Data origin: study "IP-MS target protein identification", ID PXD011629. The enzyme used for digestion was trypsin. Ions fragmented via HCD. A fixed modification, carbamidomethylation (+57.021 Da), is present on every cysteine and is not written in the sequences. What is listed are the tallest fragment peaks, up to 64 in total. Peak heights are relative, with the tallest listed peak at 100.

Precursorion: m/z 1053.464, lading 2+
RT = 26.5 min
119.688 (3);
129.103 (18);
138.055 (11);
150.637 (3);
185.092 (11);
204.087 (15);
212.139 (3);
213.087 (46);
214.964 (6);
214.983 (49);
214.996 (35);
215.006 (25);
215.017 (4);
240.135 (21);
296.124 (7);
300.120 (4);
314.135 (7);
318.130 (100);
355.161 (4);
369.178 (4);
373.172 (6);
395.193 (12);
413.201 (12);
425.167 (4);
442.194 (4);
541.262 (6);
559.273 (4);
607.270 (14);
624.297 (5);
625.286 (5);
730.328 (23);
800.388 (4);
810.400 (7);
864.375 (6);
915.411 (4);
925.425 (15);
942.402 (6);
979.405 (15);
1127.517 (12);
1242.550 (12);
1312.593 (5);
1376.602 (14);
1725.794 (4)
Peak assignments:
318.130: y3
730.328: y7
942.402: y9
1127.517: y11
1242.550: y12
373.172: b3
559.273: b5
864.375: b8
979.405: b9
1376.602: b13
300.120: y3-H2O
240.135: b2-H2O
355.161: b3-H2O
442.194: b4-H2O
541.262: b5-H2O
915.411: b9-CH4SO
185.092: internal PD-CO
213.087: internal PD
296.124: internal PDT-H2O
314.135: internal PDT
413.201: internal PDTV
425.167: internal PDPD
625.286: internal PDPDTV
Ranking:
- EKDSVM(+15.99)SAN(+0.98)GKPDPDTVPDS [90%]
Monoisotopic mass: 2104.9107 Da | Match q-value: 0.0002 | Order taken from the database: E1-D3, S4-V5, M6-A8, G10-K11, P12-D13, P14-V17, P18-S20